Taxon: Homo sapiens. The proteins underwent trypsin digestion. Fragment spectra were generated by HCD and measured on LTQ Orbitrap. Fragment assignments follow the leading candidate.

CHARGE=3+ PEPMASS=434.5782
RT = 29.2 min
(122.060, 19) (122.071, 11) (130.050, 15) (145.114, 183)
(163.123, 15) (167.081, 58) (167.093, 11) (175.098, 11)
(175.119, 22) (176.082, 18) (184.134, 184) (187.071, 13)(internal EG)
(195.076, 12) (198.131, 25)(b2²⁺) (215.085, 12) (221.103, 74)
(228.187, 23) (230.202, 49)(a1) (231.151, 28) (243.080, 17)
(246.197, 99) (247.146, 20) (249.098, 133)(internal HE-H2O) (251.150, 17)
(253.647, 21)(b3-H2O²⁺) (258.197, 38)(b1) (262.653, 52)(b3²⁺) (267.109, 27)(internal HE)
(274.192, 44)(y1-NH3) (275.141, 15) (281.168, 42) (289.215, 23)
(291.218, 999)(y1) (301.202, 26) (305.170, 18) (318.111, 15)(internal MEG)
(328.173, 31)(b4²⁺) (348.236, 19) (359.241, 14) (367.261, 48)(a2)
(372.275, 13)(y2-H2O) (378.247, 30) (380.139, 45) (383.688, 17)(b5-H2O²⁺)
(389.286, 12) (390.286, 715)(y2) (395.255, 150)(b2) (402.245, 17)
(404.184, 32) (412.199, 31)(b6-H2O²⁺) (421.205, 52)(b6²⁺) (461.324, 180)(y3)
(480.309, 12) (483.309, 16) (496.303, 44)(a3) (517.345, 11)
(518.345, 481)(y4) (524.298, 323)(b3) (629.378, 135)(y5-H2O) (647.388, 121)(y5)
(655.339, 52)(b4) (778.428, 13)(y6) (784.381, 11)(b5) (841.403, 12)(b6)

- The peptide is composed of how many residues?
  Peptide length = 9 residues.

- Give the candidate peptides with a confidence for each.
  [iTRAQ4plex]-LHEMEGAVK[iTRAQ4plex] - almost certain, 99%